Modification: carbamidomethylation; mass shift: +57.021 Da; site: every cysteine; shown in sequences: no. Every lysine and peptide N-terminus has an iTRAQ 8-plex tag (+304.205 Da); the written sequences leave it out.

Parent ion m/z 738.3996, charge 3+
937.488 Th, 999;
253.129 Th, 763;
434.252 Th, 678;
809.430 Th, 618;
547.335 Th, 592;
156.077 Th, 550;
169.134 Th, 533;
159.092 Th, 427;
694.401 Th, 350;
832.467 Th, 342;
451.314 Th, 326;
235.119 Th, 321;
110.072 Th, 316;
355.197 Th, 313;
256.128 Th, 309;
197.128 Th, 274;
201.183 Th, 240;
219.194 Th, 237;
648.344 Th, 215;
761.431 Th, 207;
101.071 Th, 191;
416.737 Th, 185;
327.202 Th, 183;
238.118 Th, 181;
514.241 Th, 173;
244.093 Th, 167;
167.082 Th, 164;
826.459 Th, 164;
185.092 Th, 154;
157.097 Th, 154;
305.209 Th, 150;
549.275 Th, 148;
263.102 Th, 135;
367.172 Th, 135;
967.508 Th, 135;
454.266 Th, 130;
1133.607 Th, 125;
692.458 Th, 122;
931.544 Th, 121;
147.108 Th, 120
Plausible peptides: {"ELFDQPVLPSAVVFNPH": "firm, 99%"}
Molecular formula: C97[13C]7H157N24[15N]O28; Theoretical neutral mass: 2212.1835 Da; Mass error: -3.0 ppm; Share of listed intensity explained: 74%; Observed mass: 2212.177 Da; Order not shown by the fragments: P6-V7, P9-V13
What each peak is:
937.488  b5
253.129  y2
434.252  b1
809.430  b4
547.335  b2
156.077  y1
169.134  internal PV-CO
694.401  b3
235.119  y2-H2O
110.072  H immonium
355.197  internal PSAV
256.128  internal PSA
197.128  internal PV
101.071  Q immonium
238.118  internal PSA-H2O
514.241  y4
244.093  internal DQ
167.082  internal PS-H2O
185.092  internal PS
157.097  internal PS-CO
305.209  whole tag
263.102  internal FD
367.172  y3
967.508  y9
454.266  internal PSAVV
1133.607  b7

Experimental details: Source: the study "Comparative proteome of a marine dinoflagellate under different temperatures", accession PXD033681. The origin of the sample is Prorocentrum donghaiense. Proteins were cut into peptides with trypsin. Recorded with HCD fragmentation (instrument: Q Exactive).